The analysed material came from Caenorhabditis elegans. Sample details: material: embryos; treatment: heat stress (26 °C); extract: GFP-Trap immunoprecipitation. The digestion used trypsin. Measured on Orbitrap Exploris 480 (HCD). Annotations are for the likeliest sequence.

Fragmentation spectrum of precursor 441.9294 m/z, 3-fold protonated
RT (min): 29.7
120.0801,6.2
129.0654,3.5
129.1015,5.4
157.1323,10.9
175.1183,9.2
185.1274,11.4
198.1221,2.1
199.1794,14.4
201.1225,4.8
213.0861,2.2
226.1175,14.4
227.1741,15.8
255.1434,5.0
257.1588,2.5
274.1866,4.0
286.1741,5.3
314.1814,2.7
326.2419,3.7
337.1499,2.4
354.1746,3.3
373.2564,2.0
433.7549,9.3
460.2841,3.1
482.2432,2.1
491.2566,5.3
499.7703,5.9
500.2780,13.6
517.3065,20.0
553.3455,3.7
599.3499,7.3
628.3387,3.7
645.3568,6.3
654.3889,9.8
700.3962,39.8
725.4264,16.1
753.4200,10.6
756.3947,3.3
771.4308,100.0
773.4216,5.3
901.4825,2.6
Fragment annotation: 175.1183 (y_1); 274.1866 (y_2); 373.2564 (y_3); 460.2841 (y_4); 517.3065 (y_5); 645.3568 (y_6); 773.4216 (y_7); 901.4825 (y_8); 499.7703 (y_9^2); 227.1741 (b_2); 326.2419 (b_3); 257.1588 (y_2-17); 500.2780 (y_5-17); 628.3387 (y_6-17); 314.1814 (y_6-18^2); 756.3947 (y_7-17); 491.2566 (y_9-17^2); 199.1794 (a_2); 286.1741 (int SVV); 354.1746 (int PQQ)
Peptide call: ILVPQQQGSVVR
Assignment confidence: 99%
Other possibilities: none close
PTMs: none | Elemental formula: C58H102N18O17 | Precursor mass error: -0.5 ppm | From protein: Zygote defective protein 9 (zyg-9, G5EEM5) | Protein positions: 884-895 | Observed mass: 1322.766 Da | Residues whose order the peaks leave open: none